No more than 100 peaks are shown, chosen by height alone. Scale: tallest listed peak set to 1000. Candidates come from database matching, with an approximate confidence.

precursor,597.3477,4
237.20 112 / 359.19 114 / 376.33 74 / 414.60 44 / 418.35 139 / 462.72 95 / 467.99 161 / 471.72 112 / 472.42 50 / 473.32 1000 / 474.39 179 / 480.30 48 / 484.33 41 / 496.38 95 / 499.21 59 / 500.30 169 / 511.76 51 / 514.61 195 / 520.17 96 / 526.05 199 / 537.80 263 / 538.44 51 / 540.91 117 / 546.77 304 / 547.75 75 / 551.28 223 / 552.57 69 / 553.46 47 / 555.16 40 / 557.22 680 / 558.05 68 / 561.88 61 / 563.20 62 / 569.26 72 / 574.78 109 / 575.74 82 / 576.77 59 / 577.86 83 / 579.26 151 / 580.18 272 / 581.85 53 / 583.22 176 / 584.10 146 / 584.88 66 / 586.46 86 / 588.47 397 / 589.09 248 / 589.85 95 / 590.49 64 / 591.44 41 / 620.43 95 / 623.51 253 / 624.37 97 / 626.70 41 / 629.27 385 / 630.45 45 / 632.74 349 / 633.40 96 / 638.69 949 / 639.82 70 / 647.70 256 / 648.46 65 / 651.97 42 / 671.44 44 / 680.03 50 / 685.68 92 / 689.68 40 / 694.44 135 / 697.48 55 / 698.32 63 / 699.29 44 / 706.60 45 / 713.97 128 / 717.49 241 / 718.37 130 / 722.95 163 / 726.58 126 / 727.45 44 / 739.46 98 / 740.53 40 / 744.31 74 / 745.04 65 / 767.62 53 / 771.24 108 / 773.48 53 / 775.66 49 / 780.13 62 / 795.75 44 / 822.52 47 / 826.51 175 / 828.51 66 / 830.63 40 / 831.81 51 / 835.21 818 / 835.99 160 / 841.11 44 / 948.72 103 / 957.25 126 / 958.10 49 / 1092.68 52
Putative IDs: {"(+229.16)-LHIIEVGTPPTGNQ(-17.03)PFPK(+229.16)": "toss-up", "(+229.16)-LHIIEVGTPPTGN(-17.03)QPFPK(+229.16)": "long shot"}
These differ only in where the modification sits.
Precursor neutral mass: 2385.362 Da
Peaks accounted for, assuming the first: 376.33 is y1+; 473.32 is y2+; 237.20 is y2++; 620.43 is y3+; 717.49 is y4+; 828.51 is y5+; 500.30 is y7++; 841.11 is y14++; 480.30 is b2+; 706.60 is b4+; 418.35 is b5++; 467.99 is b6++; 496.38 is b7++; 1092.68 is b8+; 546.77 is b8++; 694.44 is b11++; 722.95 is b12++; 780.13 is b13++; 586.46 is b9-H2O++; 713.97 is b12-H2O++; 826.51 is b14-H2O++; 948.72 is b16-H2O++; 359.19 is y4++ or y1-NH3+; 835.21 is b14++ or b5+; 474.39 is y2+ iso1; 718.37 is y4+ iso1

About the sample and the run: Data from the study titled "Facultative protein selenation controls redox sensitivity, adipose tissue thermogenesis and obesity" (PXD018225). The biological material was derived from Mus musculus. Digestion: trypsin. Which instrument and fragmentation? LTQ Orbitrap Velos and CID. Fragment tolerance: 0.5 m/z.